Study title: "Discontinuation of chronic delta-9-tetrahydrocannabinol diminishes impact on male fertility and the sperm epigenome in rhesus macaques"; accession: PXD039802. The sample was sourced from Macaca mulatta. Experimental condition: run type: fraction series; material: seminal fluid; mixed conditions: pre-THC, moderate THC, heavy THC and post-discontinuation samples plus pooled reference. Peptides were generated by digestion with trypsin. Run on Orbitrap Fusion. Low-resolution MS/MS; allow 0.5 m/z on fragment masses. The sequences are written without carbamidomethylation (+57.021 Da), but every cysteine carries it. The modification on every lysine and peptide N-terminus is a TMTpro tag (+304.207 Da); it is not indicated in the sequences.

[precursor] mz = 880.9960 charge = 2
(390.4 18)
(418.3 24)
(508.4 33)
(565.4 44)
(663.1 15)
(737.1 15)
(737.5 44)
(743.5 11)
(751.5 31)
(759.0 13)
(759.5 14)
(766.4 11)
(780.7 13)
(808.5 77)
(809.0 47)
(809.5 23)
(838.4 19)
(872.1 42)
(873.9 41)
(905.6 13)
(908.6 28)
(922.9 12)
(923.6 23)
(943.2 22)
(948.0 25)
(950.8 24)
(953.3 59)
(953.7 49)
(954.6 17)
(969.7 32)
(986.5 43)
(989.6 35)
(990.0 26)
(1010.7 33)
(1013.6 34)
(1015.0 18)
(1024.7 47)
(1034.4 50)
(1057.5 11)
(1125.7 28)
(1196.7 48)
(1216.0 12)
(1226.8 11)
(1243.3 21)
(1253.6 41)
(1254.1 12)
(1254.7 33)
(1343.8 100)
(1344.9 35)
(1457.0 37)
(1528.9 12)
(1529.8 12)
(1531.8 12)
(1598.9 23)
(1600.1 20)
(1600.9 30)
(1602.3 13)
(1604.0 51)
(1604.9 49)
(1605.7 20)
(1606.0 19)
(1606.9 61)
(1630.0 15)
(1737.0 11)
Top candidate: IFWSDATQGK - secure, 99%
Mods: only the fixed ones; Molecular formula: C69[13C]14H127N15[15N]4O22; Monoisotopic mass: 1759.9754 Da; Error: +1.2 ppm; Matched intensity: 41%; Residues the ladder does not order: G9-K10
Fragment ions: 1343.8 -> y9, 808.5 -> y5, 953.3 -> b5, 1196.7 -> y8, 1024.7 -> b6, 737.5 -> y4, 565.4 -> b2, 872.1 -> p-18^2, 1253.6 -> b8, 1344.9 -> y9 M+1, 1010.7 -> y7, 508.4 -> y2, 751.5 -> b3, 1125.7 -> b7, 418.3 -> b1, 923.6 -> y6, 838.4 -> b4, 390.4 -> a1, 905.6 -> y6-18